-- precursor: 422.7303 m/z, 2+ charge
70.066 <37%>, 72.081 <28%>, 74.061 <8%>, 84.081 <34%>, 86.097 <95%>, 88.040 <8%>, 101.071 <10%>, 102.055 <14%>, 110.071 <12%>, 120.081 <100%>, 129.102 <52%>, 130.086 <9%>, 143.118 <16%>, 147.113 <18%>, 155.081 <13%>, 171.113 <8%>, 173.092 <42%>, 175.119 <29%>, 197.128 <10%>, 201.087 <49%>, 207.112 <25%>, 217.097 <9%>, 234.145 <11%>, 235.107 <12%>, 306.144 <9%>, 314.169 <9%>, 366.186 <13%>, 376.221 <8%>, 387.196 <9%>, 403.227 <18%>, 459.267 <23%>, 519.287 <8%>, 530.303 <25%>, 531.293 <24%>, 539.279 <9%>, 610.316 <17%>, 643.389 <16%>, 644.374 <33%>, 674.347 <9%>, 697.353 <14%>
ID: AELQVER - probable
Modifications: none
Molecular formula: C35H61N11O13
Theoretical neutral mass: 843.4450 Da
Explained intensity: 39%
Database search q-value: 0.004
Protein: Phenylalanine--tRNA ligase alpha subunit (pheS, A0A9R0P1T2)
Organism: Amycolatopsis mediterranei
Precursor neutral mass: 843.446 Da
Order taken from the database: A1-E2, V5-E6
What each peak is:
70.066 <37%> ?, 72.081 <28%> V immonium, 74.061 <8%> ?, 84.081 <34%> ?, 86.097 <95%> L/I immonium, 88.040 <8%> ?, 101.071 <10%> Q immonium, 102.055 <14%> E immonium, 110.071 <12%> ?, 120.081 <100%> ?, 129.102 <52%> ?, 130.086 <9%> ?, 143.118 <16%> ?, 147.113 <18%> ?, 155.081 <13%> ?, 171.113 <8%> ?, 173.092 <42%> a2, 175.119 <29%> y1, 197.128 <10%> ?, 201.087 <49%> b2, 207.112 <25%> ?, 217.097 <9%> ?, 234.145 <11%> ?, 235.107 <12%> ?, 306.144 <9%> ?, 314.169 <9%> b3, 366.186 <13%> ?, 376.221 <8%> ?, 387.196 <9%> ?, 403.227 <18%> y3, 459.267 <23%> ?, 519.287 <8%> ?, 530.303 <25%> ?, 531.293 <24%> y4, 539.279 <9%> ?, 610.316 <17%> ?, 643.389 <16%> ?, 644.374 <33%> y5, 674.347 <9%> ?, 697.353 <14%> ?
Probable co-eluting peptide: FSAYAASK, 2+, precursor 422.71. Ions: 147.113 y1, 234.145 y2, 235.107 b2, 306.144 b3, 376.221 y4, 539.279 y5, 610.316 y6, 697.353 y7

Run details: Taxon: Amycolatopsis mediterranei S699. Experimental condition: material: cells. Digested with trypsin. What were the spectra measured on? Q Exactive.